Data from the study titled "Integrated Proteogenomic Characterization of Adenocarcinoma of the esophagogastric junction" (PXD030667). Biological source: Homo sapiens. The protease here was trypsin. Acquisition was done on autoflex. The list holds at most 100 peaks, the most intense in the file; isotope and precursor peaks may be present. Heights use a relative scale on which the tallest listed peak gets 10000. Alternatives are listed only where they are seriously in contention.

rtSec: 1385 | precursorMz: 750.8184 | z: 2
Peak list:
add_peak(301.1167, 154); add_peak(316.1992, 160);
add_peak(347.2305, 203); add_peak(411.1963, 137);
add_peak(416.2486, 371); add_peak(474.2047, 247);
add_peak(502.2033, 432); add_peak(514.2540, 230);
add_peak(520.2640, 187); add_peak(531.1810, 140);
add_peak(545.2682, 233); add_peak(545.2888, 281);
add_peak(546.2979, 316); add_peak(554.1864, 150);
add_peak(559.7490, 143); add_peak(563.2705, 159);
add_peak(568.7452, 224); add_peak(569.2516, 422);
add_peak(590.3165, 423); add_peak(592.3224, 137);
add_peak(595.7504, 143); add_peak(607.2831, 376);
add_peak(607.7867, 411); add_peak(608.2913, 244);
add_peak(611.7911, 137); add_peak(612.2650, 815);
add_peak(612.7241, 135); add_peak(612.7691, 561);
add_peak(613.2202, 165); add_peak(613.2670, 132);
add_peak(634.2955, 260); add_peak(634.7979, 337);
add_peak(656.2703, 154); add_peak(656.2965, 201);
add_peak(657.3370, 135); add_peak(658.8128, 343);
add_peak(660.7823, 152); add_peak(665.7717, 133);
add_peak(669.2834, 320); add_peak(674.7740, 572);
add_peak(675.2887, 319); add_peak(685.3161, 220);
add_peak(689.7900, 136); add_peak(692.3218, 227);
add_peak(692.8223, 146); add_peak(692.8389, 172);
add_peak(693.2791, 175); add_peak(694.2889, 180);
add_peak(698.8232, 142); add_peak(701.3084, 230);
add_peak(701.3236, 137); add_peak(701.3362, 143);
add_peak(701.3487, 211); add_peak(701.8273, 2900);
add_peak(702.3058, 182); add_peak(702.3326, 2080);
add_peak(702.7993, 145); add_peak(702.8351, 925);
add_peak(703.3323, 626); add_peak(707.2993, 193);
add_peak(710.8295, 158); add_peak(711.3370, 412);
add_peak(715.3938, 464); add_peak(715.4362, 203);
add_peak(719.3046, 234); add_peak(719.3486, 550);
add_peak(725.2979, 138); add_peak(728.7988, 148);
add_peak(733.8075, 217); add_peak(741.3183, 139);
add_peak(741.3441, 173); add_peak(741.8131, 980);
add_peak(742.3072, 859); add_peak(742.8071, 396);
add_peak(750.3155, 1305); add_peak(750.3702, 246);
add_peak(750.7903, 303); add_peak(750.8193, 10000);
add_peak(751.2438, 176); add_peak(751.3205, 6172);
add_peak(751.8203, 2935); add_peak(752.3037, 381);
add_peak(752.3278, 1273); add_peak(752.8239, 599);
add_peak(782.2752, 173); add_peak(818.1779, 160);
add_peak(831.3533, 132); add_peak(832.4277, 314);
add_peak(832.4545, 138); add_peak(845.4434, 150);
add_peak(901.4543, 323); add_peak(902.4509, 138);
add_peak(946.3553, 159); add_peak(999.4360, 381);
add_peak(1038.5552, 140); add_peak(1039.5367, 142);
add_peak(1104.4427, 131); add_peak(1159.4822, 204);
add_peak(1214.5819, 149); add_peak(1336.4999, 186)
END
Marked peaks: 750.8193 = precursor(2+) | 751.3205 = precursor(2+) isotope | 751.8203 = precursor(2+) 2nd isotope | 701.8273 = precursor-98(2+) | 702.3326 = precursor-98(2+) isotope | 752.3278 = precursor(2+) 3rd isotope | 741.8131 = precursor-18(2+) | 702.8351 = precursor-98(2+) 2nd isotope | 612.2650 = y10(2+) | 703.3323 = precursor-98(2+) 3rd isotope | 612.7691 = y10(2+) isotope | 719.3486 = y6 | 502.2033 = b4 | 590.3165 = y5 | 999.4360 = y8 | 901.4543 = y8-98 | 669.2834 = y11(2+) | 832.4277 = y7 | 474.2047 = a4 | 568.7452 = y9(2+) | 701.3487 = y6-18 | 347.2305 = y3 | 1336.4999 = b11-18 | 782.2752 = b6 | 613.2202 = b10-17(2+) isotope | 563.2705 = y10-98(2+) | 660.7823 = y11-17(2+) | 559.7490 = y9-18(2+) | 902.4509 = y8-98 isotope | 612.7241 = b10-17(2+) | 613.2670 = y10(2+) 2nd isotope
Shortlist:
1. YNSHS[+79.9663]LENESIK: 98%
Mods: phosphorylation on S5
Elemental formula: C60H94N17O26P
Mass error: -4.7 ppm
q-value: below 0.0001
Protein: Myotubularin (MTM1, Q13496)
Location: 9-20
Residues the ladder does not order: N8-E9, S10-K12